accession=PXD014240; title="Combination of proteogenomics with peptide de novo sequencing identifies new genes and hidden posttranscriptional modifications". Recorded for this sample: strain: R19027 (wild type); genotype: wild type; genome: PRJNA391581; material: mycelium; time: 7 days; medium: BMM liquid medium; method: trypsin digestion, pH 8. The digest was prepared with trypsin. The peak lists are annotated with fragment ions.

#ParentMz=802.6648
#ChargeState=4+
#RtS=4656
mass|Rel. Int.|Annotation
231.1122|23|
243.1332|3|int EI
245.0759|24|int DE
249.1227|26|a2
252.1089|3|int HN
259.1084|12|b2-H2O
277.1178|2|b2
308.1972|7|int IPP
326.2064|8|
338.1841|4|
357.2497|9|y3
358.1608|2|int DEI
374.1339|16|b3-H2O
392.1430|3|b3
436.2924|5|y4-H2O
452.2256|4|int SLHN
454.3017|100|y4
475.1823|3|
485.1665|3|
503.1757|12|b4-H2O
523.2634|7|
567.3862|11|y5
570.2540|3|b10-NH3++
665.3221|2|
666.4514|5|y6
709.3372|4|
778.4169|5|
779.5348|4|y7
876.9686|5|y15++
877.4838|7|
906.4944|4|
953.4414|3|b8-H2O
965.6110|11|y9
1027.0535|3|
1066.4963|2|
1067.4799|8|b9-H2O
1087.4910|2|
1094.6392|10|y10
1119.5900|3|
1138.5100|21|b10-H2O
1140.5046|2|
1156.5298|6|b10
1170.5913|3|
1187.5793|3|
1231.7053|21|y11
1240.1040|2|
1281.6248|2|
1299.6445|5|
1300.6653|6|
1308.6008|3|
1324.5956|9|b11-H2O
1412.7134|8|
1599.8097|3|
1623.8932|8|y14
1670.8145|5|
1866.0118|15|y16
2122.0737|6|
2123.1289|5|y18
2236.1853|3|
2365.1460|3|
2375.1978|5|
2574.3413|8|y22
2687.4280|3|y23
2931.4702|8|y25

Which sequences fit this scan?
* EFDEISLHNAWIETYKHEGELVIPPIK (very high, 99%)

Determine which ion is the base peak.
m/z 454.3017: y4, the last 4 residues (PPIK), charge 1+.

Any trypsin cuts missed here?
Cleavage was missed after K16, for a total of 1.